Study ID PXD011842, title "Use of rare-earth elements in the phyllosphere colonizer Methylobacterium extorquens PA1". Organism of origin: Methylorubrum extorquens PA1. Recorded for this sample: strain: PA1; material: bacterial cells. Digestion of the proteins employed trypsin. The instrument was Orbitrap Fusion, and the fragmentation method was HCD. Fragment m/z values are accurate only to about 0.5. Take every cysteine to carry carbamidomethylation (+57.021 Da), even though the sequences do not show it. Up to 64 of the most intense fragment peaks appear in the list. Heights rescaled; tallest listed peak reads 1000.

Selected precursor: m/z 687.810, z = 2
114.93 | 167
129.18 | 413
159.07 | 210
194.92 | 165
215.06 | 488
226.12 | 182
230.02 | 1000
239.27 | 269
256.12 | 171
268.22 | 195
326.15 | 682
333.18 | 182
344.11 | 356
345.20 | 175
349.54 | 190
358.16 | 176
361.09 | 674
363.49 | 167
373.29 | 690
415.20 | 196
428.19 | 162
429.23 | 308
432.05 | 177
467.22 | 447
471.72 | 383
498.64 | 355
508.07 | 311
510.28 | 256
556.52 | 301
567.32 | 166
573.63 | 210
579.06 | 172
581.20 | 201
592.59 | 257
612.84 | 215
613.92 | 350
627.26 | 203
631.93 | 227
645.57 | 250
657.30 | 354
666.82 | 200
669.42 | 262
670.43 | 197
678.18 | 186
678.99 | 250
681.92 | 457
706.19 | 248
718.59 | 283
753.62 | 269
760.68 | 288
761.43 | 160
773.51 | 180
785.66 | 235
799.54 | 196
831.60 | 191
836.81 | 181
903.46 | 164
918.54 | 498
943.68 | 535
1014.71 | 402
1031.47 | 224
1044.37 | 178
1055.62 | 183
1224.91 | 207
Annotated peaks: y3 +PEK (373.29), y4 +H (510.28), y5 +F (657.30), y6 +Q (785.66), y8 +GT (943.68), y9 +A (1014.71), y9(2+) (508.07), y10(2+) +M (573.63), b2 +DN (230.02), b3 +M (361.09), b4 +A (432.05), y1-18 (129.18), b3-17 (344.11), b4-17 (415.20), a3 (333.18), precursor-18(2+) (678.99)
Suggested sequence: DNMAGTQFHPEK
Confidence: 99%
Mods: none; Chemical formula: C58H87N17O20S; Share of listed intensity explained: 34%; Backbone bonds with an ion: 7 of 11; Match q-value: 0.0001; Protein match: Imidazole glycerol phosphate synthase subunit HisH (hisH, A0A2N9ARJ9); Order not fixed by the main ion series: D1-N2, G5-T6, P10-K12